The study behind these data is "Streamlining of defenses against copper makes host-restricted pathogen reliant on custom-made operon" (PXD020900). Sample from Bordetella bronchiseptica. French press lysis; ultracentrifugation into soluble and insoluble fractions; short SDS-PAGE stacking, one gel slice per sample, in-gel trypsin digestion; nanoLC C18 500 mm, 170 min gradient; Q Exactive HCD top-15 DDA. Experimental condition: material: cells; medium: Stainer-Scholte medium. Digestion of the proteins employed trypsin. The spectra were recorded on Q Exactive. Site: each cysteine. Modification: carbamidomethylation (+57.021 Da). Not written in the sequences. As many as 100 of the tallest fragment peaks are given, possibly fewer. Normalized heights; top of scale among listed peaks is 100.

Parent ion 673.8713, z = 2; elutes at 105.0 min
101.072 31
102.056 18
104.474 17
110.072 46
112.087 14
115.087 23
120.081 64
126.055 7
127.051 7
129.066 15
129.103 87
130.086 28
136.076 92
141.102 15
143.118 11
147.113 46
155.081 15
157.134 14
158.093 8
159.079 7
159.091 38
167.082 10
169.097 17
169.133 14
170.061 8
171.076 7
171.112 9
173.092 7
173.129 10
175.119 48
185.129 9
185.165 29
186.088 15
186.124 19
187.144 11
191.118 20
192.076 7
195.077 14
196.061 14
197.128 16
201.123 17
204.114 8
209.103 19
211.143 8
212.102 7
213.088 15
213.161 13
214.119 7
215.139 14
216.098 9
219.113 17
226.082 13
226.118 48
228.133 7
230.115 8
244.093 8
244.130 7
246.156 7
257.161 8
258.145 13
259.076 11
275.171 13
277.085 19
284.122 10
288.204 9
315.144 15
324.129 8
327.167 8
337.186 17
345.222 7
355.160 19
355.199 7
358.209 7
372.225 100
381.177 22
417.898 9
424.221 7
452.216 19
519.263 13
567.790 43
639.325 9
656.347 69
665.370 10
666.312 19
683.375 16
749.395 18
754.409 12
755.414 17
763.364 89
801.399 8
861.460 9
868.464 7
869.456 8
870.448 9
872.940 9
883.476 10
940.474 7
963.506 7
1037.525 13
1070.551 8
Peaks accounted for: 147.11 y1 +K, 275.17 y2 +Q, 372.23 y3 +P, 683.38 y6 +PVD, 754.41 y7 +A, 940.47 y9 +AD, 1037.53 y10 +P, 519.26 y10++, 567.79 y11++ +P, 213.16 b2 +IV, 129.10 y1-H2O, 130.09 y1-NH3, 257.16 y2-H2O, 258.15 y2-NH3, 355.20 y3-NH3, 185.17 a2, 101.07 imm(Q)
Ranked matches: {"IVPPADAPVDPQK": 0.99}
Modified residues: none | Error: +2.9 ppm | Matched intensity: 26% | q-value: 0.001 | From protein: 3-hydroxyalkanoate synthetase (BB1386, A0A0H3LST1) | Protein positions: 90-102 | Neutral mass: 1345.728 Da